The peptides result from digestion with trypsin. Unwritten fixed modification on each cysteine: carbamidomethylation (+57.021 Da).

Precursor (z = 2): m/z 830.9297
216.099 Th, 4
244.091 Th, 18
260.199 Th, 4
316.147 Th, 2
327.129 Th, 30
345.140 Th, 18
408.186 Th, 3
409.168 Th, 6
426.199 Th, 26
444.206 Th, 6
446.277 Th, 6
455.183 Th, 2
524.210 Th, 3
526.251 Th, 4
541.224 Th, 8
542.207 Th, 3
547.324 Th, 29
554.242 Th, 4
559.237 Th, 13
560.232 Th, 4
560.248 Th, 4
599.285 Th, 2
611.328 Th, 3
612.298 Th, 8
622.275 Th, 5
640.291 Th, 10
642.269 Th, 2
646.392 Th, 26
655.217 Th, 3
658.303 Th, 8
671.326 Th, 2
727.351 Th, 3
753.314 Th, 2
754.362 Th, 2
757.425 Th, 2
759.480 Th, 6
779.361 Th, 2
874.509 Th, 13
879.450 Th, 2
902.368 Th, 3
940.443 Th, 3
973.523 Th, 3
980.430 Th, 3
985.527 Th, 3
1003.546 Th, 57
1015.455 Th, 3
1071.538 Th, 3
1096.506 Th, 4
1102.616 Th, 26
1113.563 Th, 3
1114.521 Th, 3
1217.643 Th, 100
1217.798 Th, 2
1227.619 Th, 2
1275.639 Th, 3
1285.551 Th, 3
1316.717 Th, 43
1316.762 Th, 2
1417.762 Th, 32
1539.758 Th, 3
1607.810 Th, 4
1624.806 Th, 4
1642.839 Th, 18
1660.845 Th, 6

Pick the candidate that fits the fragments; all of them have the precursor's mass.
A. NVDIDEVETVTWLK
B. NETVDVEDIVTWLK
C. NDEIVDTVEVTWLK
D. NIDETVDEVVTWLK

Chosen: B (NETVDVEDIVTWLK). The matched b and y ions number 6 for A, 19 for B, 7 for C and 7 for D.

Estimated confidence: almost certain
Matched peaks:
- y10, 1217.643
- y8, 1003.546
- y11, 1316.717
- y12, 1417.762
- b3-H2O, 327.129
- y4, 547.324
- y5, 646.392
- y9, 1102.616
- b4-H2O, 426.199
- b3, 345.140
- b2, 244.091
- y7, 874.509
- b5, 559.237
- b6-H2O, 640.291
- b6, 658.303
- b5-H2O, 541.224
- parent, 1660.845
- b4, 444.206
- y6, 759.480
- y3, 446.277
- a2, 216.099
- y2, 260.199
- b10-H2O, 1096.506
- b10, 1114.521
- b5-NH3, 542.207
- b9, 1015.455
- y8-H2O, 985.527
- b8, 902.368